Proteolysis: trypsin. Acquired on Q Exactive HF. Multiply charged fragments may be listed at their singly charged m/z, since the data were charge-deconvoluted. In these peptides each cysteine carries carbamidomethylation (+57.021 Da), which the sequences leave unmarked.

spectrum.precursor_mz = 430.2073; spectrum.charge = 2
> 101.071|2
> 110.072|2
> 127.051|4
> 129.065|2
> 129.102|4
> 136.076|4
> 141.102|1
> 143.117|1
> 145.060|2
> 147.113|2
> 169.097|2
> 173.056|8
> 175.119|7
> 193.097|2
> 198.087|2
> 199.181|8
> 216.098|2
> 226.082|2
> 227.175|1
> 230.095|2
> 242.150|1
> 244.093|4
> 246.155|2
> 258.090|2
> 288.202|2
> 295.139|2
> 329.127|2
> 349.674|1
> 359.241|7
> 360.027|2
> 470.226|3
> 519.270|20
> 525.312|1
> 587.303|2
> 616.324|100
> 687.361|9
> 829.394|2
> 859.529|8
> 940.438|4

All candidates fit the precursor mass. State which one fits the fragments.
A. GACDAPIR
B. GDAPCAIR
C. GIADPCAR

GDAPCAIR, candidate B. b and y ions with a match: 3 for A, 8 for B and 3 for C.

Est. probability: 0.99
Explained peaks: y1 at 175.119; y2 at 288.202; y3 at 359.241; y4 at 519.270; y5 at 616.324; y6 at 687.361; b2 at 173.056; b3 at 244.093; b3-H2O at 226.082; a2 at 145.060; a3 at 216.098; int(AP-CO) at 141.102; int(AP) at 169.097; int(PC-CO) at 230.095; int(PC) at 258.090; int(APC) at 329.127